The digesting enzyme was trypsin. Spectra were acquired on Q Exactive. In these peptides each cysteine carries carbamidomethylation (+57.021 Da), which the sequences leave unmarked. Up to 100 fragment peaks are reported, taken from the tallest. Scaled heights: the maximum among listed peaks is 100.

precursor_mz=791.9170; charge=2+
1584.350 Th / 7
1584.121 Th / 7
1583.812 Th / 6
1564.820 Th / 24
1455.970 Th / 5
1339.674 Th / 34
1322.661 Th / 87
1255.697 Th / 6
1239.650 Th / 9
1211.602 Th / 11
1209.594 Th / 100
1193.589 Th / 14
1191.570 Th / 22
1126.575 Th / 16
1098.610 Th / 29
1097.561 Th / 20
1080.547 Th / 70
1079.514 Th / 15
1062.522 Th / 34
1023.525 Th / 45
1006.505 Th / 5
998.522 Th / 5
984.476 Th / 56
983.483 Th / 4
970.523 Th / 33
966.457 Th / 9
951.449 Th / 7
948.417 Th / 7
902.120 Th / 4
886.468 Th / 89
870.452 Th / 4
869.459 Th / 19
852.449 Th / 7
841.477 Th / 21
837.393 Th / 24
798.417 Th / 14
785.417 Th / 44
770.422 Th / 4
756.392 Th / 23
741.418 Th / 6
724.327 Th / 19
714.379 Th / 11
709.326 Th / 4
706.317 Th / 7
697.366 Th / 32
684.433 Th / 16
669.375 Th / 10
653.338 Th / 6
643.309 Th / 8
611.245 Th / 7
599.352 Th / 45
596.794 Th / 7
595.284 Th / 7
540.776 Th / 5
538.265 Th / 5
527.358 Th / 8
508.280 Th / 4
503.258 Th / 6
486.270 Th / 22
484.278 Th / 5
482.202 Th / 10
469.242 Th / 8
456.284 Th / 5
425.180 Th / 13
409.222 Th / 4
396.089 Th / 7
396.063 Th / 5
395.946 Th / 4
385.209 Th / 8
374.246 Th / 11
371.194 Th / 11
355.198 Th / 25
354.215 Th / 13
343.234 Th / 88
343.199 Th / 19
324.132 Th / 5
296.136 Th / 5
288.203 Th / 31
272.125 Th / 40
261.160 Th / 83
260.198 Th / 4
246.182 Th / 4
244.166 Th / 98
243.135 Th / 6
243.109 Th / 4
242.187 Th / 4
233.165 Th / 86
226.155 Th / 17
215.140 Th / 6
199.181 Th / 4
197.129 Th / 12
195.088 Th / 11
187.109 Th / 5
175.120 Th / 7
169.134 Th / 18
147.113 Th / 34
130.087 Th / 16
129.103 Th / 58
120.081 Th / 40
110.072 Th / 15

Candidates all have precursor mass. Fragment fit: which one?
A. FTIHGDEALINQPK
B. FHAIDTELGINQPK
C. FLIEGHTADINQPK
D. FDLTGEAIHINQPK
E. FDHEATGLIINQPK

Candidate C: FLIEGHTADINQPK.

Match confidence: 0.99
Identified fragments:
immonium H 110.072
immonium F 120.081
y1-H2O 129.103
y1-NH3 130.087
y1 147.113
int. GH 195.088
int. IE-CO 215.140
y2-H2O 226.155
a2 233.165
int. NQ 243.109
int. IE 243.135
y2 244.166
b2 261.160
int. GHT 296.136
int. EGH 324.132
y3-H2O 354.215
y3-NH3 355.198
b3 374.246
int. EGHT 425.180
y4-NH3 469.242
y4 486.270
y9-H2O++ 503.258
y10++ 540.776
y11-NH3++ 596.794
y5 599.352
a6 669.375
b6 697.366
y6 714.379
a7 770.422
y7 785.417
b7 798.417
b8 869.459
y8 886.468
b9-H2O 966.457
b9 984.476
y9-NH3 1006.505
y9 1023.525
y10-H2O 1062.522
y10 1080.547
b10 1097.561
y11-H2O 1191.570
b11-H2O 1193.589
y11 1209.594
b11 1211.602
y12 1322.661
b12 1339.674